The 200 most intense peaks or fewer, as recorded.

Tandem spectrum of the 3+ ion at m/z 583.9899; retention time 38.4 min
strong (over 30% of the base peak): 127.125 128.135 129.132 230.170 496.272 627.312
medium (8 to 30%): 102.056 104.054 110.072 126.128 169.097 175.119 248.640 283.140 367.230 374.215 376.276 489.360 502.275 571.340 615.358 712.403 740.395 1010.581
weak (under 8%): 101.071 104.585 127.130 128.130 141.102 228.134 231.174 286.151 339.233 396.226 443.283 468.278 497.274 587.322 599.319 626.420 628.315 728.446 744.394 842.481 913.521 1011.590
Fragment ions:
y1 +R	175.119
y3 +AQ	374.215
y4 +Q	502.275
y5 +L	615.358
y6 +L	728.446
y7 +N	842.481
y8 +A	913.521
y9 +P	1010.581
b1 +(tmt)-H	367.230
b2 +E	496.272
b2++	248.640
b3 +M	627.312
b4 +L	740.395
y2-NH3	286.151
a1	339.233
a2	468.278
a3	599.319
a4	712.403
int PA-CO	141.102
int PA	169.097
int NL	228.134
int PAN	283.140
int LPAN	396.226
Q immonium	101.071
E immonium	102.056
M immonium	104.054
H immonium	110.072
whole tag	230.170
reporter ion	126.128
reporter ion	127.125
reporter ion	127.130
reporter ion	128.130
reporter ion	128.135
reporter ion	129.132
whole tag 13C	231.174
b2 13C	497.274
b3 13C	628.315
y9 13C	1011.590
Suggested sequence: (tmt)-HEMLPANLLQAQR (high)
PTMs: a TMT 6/10/11-plex tag on the N-terminus
Formula: C73[13C]4H129N22[15N]O21S
Calculated monoisotopic mass: 1748.9559 Da
Cleavages seen: 11 of 12
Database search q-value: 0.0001
Organism: Danio rerio
Observed mass: 1748.948 Da

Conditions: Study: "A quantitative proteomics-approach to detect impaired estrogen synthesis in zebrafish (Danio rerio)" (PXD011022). Species of origin: Danio rerio. Conditions of this sample: material: liver; time: 21 days exposure. The peptides result from digestion with trypsin. The experiment used Q Exactive as its mass spectrometer.